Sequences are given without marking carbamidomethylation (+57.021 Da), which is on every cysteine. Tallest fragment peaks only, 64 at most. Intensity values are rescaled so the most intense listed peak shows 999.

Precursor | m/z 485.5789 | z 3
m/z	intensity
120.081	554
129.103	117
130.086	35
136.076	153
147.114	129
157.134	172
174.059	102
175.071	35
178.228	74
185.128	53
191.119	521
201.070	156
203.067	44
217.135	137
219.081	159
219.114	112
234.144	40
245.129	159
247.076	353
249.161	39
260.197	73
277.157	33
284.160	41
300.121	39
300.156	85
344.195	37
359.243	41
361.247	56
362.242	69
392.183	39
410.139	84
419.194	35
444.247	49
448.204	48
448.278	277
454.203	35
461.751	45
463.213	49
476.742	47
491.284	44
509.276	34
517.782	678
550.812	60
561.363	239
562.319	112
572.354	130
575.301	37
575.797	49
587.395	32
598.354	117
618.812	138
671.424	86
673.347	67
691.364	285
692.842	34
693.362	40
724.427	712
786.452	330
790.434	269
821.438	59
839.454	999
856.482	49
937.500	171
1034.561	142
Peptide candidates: {"AFSDPFVEAEKSK": "high, 99%"}
Chemical formula: C66H99N15O22
Matched intensity: 40%
Backbone bonds with an ion: 11 of 12
Precursor neutral mass: 1453.715 Da
Identified fragments:
* 147.114 = y1
* 234.144 = y2
* 362.242 = y3
* 491.284 = y4
* 562.319 = y5
* 691.364 = y6
* 790.434 = y7
* 937.500 = y8
* 1034.561 = y9
* 517.782 = y9(2+)
* 575.301 = y10(2+)
* 618.812 = y11(2+)
* 219.114 = b2
* 129.103 = y1-H2O
* 130.086 = y1-NH3
* 673.347 = y6-H2O
* 191.119 = a2
* 300.121 = internal SDP
* 300.156 = internal VEA
* 344.195 = internal PFV
* 120.081 = Imm-F

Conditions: Digestion of the proteins employed trypsin. Instrument: Orbitrap Fusion Lumos; fragmentation: HCD.